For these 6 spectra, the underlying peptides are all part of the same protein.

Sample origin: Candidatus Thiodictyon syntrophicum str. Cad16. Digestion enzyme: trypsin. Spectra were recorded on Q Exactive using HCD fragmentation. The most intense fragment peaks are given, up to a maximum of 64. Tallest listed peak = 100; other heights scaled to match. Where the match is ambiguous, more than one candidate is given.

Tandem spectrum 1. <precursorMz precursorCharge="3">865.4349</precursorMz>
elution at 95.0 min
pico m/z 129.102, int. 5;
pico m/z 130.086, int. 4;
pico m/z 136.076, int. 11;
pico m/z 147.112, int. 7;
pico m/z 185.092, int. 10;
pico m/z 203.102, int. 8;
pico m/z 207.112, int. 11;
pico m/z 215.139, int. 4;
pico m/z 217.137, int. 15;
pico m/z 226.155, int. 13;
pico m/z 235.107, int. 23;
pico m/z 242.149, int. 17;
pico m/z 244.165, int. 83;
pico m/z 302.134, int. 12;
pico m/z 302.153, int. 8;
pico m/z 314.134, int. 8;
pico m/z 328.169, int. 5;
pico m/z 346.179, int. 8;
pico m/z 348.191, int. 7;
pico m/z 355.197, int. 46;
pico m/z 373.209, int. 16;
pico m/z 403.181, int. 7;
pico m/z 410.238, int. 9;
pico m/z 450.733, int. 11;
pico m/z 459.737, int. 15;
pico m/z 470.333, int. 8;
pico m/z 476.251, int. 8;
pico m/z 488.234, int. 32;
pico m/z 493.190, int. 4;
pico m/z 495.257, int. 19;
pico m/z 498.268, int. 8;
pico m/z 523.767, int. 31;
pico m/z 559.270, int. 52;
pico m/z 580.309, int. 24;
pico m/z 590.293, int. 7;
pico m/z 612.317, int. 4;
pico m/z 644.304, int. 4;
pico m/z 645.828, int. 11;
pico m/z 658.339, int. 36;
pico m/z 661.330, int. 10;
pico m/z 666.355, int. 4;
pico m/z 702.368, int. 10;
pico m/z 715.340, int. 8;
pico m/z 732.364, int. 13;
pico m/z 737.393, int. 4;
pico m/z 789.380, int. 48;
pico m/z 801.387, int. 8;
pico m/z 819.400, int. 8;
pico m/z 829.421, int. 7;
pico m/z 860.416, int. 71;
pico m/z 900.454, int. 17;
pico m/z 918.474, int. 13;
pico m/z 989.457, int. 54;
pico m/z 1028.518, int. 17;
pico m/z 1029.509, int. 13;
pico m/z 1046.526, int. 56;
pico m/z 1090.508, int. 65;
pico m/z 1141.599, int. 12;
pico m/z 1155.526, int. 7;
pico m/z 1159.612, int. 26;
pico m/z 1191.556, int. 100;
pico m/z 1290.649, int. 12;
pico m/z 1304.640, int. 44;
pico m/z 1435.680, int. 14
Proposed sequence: YALQNAASVAGLMITTEAMVADEPK (very strong, 99%)
Annotation: 129.102 [y1-H2O], 130.086 [y1-NH3], 136.076 [immonium Y], 147.112 [y1], 185.092 [int TT-H2O], 203.102 [int TT], 207.112 [a2], 215.139 [int IT], 226.155 [y2-H2O], 235.107 [b2], 242.149 [int LQ], 244.165 [y2], 302.134 [int TEA], 302.153 [int GLM], 328.169 [int MIT-H2O], 346.179 [int MIT], 348.191 [b3], 355.197 [y3-H2O], 373.209 [y3], 403.181 [int TTEA], 476.251 [b4], 488.234 [y4], 559.270 [y5], 590.293 [b5], 644.304 [b6-NH3], 658.339 [y6], 661.330 [b6], 715.340 [b7-NH3], 732.364 [b7], 789.380 [y7], 801.387 [b8-H2O], 819.400 [b8], 860.416 [y8], 900.454 [b9-H2O], 918.474 [b9], 989.457 [y9], 1028.518 [b11-H2O], 1046.526 [b11], 1090.508 [y10], 1141.599 [b12-H2O], 1159.612 [b12], 1191.556 [y11], 1290.649 [b13], 1304.640 [y12], 1435.680 [y13]

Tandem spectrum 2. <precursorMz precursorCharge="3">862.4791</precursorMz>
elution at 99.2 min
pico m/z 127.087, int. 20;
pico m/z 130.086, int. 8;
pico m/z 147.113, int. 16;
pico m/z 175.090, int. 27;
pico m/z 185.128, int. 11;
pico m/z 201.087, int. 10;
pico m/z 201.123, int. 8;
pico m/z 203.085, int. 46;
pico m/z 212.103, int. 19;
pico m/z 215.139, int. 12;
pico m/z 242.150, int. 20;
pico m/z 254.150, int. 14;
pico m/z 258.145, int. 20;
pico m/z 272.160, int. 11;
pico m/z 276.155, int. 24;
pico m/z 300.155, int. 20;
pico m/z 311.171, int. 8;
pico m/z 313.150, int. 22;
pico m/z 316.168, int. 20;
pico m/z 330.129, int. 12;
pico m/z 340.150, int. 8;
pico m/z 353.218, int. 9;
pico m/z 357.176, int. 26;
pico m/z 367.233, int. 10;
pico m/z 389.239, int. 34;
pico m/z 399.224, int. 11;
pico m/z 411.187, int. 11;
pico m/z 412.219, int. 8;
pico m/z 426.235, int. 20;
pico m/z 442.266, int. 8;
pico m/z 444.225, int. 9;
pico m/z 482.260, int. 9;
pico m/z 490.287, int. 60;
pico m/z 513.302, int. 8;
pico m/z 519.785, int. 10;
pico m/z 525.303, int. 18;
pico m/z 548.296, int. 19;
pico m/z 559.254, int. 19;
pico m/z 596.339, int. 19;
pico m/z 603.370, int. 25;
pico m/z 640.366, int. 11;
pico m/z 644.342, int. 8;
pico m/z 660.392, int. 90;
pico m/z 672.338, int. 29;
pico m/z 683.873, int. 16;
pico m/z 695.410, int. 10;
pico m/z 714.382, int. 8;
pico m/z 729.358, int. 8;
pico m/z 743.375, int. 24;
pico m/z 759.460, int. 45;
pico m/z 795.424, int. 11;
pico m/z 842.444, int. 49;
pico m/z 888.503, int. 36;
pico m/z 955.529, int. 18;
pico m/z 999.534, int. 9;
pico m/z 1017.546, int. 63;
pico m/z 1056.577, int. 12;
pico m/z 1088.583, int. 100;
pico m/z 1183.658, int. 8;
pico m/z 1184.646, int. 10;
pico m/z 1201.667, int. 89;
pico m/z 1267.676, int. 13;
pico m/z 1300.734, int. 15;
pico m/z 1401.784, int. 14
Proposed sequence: AMLQDIAVLTGATVIAEEVGLTLEK (very strong, 99%)
Annotation: 130.086 [y1-NH3], 147.113 [y1], 175.090 [a2], 185.128 [int IA], 201.087 [int AE], 201.123 [int TV], 203.085 [b2], 215.139 [int LT], 242.150 [int LQ], 254.150 [int LTG-H2O], 258.145 [y2-H2O], 272.160 [int LTG], 276.155 [y2], 300.155 [int DIA], 316.168 [b3], 330.129 [int AEE], 357.176 [int LQD], 389.239 [y3], 399.224 [int DIAV], 444.225 [b4], 490.287 [y4], 559.254 [b5], 603.370 [y5], 644.342 [a6], 660.392 [y6], 672.338 [b6], 743.375 [b7], 759.460 [y7], 842.444 [b8], 888.503 [y8], 955.529 [b9], 999.534 [y9-H2O], 1017.546 [y9], 1056.577 [b10], 1088.583 [y10], 1183.658 [y11-H2O], 1201.667 [y11], 1267.676 [b13-H2O], 1300.734 [y12], 1401.784 [y13]

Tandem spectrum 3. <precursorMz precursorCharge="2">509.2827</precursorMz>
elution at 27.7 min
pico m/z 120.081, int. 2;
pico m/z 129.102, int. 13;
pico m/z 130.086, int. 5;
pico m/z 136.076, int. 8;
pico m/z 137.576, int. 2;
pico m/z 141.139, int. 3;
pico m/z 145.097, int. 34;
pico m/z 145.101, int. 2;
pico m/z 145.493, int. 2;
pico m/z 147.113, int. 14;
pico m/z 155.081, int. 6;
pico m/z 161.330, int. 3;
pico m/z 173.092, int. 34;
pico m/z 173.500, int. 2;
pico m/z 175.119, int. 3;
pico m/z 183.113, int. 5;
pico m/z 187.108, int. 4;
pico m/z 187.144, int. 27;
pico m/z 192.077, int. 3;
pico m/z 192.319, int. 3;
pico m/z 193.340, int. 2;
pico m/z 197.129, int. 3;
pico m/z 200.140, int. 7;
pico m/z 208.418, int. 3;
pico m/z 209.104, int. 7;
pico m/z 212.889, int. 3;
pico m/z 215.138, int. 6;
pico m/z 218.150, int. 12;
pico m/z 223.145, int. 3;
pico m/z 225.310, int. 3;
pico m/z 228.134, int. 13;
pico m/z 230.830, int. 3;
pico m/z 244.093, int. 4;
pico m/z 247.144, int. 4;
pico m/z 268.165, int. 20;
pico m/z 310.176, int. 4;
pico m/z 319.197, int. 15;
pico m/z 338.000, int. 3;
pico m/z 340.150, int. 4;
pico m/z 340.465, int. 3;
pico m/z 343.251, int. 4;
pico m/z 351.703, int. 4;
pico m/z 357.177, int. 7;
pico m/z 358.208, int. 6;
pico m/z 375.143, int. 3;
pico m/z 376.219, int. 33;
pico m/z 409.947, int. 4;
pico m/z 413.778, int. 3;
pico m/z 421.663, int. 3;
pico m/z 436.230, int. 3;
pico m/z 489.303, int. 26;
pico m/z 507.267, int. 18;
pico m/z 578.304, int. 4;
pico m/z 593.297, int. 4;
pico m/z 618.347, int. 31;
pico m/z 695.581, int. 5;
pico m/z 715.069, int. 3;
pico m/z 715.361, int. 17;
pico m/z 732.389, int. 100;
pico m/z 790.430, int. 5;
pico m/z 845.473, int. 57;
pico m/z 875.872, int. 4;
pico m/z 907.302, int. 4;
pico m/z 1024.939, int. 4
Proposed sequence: ATLNELGTAK (very strong, 99%)
Annotation: 129.102 [y1-H2O], 130.086 [y1-NH3], 145.097 [a2], 147.113 [y1], 155.081 [b2-H2O], 173.092 [b2], 187.144 [int TL-CO], 197.129 [int TL-H2O], 200.140 [y2-H2O], 215.138 [int TL], 218.150 [y2], 228.134 [int LN], 244.093 [int NE], 268.165 [b3-H2O], 319.197 [y3], 357.177 [int LNE], 358.208 [y4-H2O], 376.219 [y4], 489.303 [y5], 618.347 [y6], 715.361 [y7-NH3], 732.389 [y7], 845.473 [y8]

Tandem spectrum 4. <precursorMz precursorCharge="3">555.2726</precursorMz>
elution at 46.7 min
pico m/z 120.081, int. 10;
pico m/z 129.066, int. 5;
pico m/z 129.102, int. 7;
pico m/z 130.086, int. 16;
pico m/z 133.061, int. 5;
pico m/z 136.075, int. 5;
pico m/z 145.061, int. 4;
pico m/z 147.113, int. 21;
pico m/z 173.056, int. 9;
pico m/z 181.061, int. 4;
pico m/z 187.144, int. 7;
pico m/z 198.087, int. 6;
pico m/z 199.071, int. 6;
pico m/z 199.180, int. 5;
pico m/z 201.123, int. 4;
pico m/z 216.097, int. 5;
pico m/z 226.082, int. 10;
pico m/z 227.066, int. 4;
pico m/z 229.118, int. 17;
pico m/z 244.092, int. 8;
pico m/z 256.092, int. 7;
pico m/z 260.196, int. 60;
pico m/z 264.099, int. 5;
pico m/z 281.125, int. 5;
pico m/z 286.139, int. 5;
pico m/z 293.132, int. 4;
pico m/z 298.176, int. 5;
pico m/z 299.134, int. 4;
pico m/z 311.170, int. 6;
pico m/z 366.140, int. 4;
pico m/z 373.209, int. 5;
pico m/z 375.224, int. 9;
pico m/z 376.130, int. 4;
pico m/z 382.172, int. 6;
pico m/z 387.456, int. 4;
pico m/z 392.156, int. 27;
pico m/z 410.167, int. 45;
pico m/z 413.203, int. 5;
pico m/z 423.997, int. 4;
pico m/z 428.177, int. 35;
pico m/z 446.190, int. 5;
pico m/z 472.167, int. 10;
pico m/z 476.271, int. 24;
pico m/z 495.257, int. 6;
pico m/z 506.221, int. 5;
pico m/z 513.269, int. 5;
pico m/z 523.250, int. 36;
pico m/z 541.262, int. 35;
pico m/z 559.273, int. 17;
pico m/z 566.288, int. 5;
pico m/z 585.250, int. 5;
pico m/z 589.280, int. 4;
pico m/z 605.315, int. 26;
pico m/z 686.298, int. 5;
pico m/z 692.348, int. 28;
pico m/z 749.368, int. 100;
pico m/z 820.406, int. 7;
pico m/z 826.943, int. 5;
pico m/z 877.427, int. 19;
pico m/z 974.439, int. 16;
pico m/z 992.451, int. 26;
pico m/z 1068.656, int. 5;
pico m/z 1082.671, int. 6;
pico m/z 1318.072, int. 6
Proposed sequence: ENTTIIDGAGSETDIK (very strong, 99%)
Annotation: 129.066 [int GA], 129.102 [y1-H2O], 130.086 [y1-NH3], 145.061 [int GS], 147.113 [y1], 173.056 [int DG], 201.123 [int ID-CO], 216.097 [a2], 226.082 [b2-H2O], 227.066 [b2-NH3], 229.118 [int ID], 244.092 [b2], 260.196 [y2], 286.139 [int IDG], 375.224 [y3], 428.177 [b4-H2O], 446.190 [b4], 476.271 [y4], 541.262 [b5-H2O], 559.273 [b5], 605.315 [y5], 692.348 [y6], 749.368 [y7], 820.406 [y8], 877.427 [y9], 974.439 [y10-H2O], 992.451 [y10]

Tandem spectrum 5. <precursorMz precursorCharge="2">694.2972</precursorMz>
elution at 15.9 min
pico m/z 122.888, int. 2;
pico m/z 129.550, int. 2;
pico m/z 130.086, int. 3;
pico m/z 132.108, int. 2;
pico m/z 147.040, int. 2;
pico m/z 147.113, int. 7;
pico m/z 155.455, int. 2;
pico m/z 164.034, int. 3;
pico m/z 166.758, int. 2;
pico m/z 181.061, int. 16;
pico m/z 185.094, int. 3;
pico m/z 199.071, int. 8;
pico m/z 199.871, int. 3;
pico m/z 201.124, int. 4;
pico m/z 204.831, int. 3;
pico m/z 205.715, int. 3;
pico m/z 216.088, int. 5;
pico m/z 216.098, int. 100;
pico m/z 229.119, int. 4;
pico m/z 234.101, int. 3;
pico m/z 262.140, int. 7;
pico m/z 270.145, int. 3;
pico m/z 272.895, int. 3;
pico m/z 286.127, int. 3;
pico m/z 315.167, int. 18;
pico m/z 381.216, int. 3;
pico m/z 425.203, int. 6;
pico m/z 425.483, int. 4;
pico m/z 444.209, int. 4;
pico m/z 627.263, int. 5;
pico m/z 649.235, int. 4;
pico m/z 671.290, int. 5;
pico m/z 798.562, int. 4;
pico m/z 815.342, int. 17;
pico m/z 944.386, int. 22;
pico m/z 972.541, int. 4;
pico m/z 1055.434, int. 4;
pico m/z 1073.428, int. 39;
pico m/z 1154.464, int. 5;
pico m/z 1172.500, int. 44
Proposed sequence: SQVEETSSDYDK (very strong, 99%)
Annotation: 130.086 [y1-NH3], 147.113 [y1], 199.071 [b2-NH3], 201.124 [int VE-CO], 216.098 [b2], 229.119 [int VE], 262.140 [y2], 315.167 [b3], 425.203 [y3], 444.209 [b4], 627.263 [y5], 815.342 [y7], 944.386 [y8], 1073.428 [y9], 1172.500 [y10]

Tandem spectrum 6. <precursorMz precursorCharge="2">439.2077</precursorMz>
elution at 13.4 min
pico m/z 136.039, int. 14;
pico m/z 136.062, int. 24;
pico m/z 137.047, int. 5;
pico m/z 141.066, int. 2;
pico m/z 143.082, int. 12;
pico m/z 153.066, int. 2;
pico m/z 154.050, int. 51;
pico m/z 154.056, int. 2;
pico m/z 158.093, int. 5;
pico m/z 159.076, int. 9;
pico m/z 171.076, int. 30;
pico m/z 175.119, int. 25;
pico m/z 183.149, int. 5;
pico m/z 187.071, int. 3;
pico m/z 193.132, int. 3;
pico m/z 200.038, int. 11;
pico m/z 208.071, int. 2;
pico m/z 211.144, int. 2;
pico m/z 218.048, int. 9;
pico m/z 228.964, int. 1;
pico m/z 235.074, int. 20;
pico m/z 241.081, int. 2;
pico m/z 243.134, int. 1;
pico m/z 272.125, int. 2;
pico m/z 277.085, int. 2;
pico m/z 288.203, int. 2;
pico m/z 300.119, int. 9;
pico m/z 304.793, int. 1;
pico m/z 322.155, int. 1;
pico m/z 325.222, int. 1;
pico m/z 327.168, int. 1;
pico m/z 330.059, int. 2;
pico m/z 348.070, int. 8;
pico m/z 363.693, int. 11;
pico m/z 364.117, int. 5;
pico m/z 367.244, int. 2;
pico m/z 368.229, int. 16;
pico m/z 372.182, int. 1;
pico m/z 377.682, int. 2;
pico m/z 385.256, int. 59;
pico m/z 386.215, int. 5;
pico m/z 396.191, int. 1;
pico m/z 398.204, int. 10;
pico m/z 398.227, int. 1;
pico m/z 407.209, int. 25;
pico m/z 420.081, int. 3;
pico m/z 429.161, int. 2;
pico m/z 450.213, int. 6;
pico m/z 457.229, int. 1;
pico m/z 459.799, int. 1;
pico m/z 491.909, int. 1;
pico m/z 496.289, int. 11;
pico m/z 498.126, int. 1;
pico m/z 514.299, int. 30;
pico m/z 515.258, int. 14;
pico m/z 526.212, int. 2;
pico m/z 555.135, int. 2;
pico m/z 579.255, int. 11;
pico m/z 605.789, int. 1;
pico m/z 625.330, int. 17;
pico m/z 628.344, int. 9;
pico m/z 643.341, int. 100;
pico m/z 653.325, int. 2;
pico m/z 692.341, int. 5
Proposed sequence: SM(+15.99)EEPLR (very strong, 99%)
Annotation: 158.093 [y1-NH3], 171.076 [b2-CH4SO], 175.119 [y1], 183.149 [int PL-CO], 211.144 [int PL], 235.074 [b2], 277.085 [int M(+15.99)E], 288.203 [y2], 300.119 [b3-CH4SO], 364.117 [b3], 367.244 [y3-H2O], 368.229 [y3-NH3], 385.256 [y3], 407.209 [parent-CH4SO^2], 429.161 [b4-CH4SO], 496.289 [y4-H2O], 514.299 [y4], 526.212 [b5-CH4SO], 625.330 [y5-H2O], 643.341 [y5]

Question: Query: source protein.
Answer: Chaperonin GroEL (groEL, A0A2K8U353).

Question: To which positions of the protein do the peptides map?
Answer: AMLQDIAVLTGATVIAEEVGLTLEK (287-311), ATLNELGTAK (312-321), ENTTIIDGAGSETDIK (328-343), SQVEETSSDYDK (351-362), SMEEPLR (446-452), YALQNAASVAGLMITTEAMVADEPK (502-526).

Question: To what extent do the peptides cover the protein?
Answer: 95 of the 548 residues, or 17%.